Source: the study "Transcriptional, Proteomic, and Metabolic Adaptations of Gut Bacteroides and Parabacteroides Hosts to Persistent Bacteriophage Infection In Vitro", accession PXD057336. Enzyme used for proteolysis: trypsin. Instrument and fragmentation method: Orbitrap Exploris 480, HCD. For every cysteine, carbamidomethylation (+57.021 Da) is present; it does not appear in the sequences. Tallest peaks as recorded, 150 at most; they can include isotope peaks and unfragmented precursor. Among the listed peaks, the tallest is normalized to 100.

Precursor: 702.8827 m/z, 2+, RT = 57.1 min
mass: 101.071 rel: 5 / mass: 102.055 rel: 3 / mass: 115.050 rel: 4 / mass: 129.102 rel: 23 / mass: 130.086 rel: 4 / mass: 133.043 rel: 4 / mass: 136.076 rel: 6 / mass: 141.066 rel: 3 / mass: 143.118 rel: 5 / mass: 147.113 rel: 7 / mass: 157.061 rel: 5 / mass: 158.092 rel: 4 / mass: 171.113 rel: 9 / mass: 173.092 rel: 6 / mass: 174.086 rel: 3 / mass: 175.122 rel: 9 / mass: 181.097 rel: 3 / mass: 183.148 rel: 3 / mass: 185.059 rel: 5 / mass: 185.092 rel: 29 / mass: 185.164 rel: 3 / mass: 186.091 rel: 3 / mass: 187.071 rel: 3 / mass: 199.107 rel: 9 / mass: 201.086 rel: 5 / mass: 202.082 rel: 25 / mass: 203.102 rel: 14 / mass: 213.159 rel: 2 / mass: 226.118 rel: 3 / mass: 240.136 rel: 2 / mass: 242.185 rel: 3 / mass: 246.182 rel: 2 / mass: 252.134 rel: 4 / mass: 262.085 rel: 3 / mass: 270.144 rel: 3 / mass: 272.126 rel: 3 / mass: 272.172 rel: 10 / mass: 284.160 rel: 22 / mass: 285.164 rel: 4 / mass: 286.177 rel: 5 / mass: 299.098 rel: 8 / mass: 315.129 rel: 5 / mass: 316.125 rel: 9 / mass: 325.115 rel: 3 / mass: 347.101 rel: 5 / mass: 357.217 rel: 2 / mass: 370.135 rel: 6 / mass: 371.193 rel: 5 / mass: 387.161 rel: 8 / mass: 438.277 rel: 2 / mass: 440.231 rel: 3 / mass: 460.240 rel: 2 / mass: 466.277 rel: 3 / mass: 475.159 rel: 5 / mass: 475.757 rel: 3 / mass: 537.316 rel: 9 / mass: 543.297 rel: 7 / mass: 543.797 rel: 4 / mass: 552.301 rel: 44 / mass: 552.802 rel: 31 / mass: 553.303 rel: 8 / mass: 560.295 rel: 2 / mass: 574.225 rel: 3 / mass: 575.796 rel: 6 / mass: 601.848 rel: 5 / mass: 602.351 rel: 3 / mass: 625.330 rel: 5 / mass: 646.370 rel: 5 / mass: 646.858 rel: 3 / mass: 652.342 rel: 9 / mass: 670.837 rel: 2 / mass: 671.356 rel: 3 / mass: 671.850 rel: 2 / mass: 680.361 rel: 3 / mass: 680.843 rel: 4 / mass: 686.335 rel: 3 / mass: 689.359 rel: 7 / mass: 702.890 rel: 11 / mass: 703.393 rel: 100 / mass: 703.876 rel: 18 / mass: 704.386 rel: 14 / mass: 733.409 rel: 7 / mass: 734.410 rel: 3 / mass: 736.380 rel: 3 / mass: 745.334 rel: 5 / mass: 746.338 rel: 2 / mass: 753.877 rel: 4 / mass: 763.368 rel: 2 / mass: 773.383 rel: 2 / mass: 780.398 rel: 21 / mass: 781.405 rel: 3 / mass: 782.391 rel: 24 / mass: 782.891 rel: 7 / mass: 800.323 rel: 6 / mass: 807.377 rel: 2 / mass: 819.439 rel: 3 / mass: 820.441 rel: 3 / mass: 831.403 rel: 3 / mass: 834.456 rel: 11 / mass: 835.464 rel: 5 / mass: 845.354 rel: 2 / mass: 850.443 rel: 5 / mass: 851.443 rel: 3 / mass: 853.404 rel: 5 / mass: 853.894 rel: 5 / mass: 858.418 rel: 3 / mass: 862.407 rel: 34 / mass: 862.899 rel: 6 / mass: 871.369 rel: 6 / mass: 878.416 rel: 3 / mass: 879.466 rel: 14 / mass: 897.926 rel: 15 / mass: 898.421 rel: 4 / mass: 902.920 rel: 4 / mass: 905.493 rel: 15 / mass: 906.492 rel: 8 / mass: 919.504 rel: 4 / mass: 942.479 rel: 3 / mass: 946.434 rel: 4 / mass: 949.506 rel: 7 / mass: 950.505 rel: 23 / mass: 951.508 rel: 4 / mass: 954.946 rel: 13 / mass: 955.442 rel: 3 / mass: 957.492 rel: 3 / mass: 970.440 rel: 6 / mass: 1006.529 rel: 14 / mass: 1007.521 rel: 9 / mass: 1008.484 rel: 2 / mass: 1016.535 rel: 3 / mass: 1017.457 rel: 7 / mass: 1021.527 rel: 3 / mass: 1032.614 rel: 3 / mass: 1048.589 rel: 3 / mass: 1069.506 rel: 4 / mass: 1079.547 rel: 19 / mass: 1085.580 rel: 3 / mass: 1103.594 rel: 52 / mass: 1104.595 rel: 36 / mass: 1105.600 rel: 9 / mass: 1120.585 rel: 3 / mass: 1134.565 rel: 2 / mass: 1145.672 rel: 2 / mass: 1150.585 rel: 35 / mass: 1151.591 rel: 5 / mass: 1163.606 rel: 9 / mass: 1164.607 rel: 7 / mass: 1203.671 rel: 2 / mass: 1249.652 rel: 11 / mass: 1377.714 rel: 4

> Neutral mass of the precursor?
The neutral mass is 1403.751 Da, from (m/z − 1.00728) × 2.

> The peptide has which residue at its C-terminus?
It is lysine (K).

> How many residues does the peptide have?
Peptide length = 14 residues.

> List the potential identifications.
TTVPTATSATDIVK
Assignment confidence: confident, 99%

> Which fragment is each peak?
147.113 -> y1 | 246.182 -> y2 | 646.370 -> y6 | 733.409 -> y7 | 834.456 -> y8 | 905.493 -> y9 | 1103.594 -> y11 | 552.301 -> y11(2+) | 203.102 -> b2 | 129.102 -> y1-H2O | 130.086 -> y1-NH3 | 1085.580 -> y11-H2O | 543.297 -> y11-H2O(2+) | 185.092 -> b2-H2O | 284.160 -> b3-H2O | 252.134 -> internal PTA-H2O | 270.144 -> internal PTA | 371.193 -> internal PTAT | 285.164 -> b3-H2O M+1 | 543.797 -> y11-H2O(2+) M+1 | 552.802 -> y11(2+) M+1 | 553.303 -> y11(2+) M+2 | 734.410 -> y7 M+1 | 835.464 -> y8 M+1 | 906.492 -> y9 M+1 | 1104.595 -> y11 M+1 | 1105.600 -> y11 M+2

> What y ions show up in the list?
y1, y2, y6, y7, y8, y9 and y11.

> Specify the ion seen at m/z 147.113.
m/z 147.113 corresponds to y1, i.e. the last residue (K), charge 1+.

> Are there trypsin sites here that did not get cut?
None present.